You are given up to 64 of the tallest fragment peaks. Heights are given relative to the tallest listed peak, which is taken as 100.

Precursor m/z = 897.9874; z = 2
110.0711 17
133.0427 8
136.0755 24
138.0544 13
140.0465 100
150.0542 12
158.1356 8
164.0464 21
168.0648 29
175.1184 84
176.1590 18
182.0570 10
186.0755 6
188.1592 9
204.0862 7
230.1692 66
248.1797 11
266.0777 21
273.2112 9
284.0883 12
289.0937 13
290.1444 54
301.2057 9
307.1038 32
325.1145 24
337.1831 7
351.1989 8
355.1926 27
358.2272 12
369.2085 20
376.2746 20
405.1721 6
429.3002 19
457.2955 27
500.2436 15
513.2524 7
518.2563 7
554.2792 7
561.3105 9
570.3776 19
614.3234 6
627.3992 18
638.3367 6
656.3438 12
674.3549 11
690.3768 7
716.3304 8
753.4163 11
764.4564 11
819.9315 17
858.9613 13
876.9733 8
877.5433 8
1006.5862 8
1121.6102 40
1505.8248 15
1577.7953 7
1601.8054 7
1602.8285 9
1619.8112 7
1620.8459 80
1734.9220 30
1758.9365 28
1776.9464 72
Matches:
1. [+229.1629]-AGVLGHLEDLRDDR - near certain
Modified residues: a TMT 6/10/11-plex tag on the N-terminus | Molecular formula: C73[13C]4H128N23[15N]O25 | Theoretical neutral mass: 1793.9587 Da | Matched intensity: 45% | Bond coverage: 12 of 13 | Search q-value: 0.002 | Protein: Myosin motor domain-containing protein (NEMVEDRAFT_v1g60683, A7RUF8) | Species: Nematostella vectensis | Neutral mass: 1793.960 Da | Stretches of unproven order: L10-R11
Interpreted peaks: 110.0711 = imm H, 175.1184 = y1, 230.1692 = tag ion, 273.2112 = a1, 290.1444 = y2, 301.2057 = b1, 358.2272 = b2, 405.1721 = y3, 429.3002 = a3, 457.2955 = b3, 500.2436 = DLRD internal, 561.3105 = b9(2+), 570.3776 = b4, 627.3992 = b5, 656.3438 = y5-H2O, 674.3549 = y5, 753.4163 = b12(2+), 764.4564 = b6, 877.5433 = b7, 1006.5862 = b8, 1121.6102 = b9, 1505.8248 = b12, 1602.8285 = b13-H2O, 1620.8459 = b13

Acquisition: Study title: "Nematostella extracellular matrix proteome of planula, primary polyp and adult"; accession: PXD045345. organism=Nematostella vectensis. The sample: material: decellularized mesoglea (extracellular matrix). Enzymatic digestion was performed using trypsin. Acquisition was done on Q Exactive.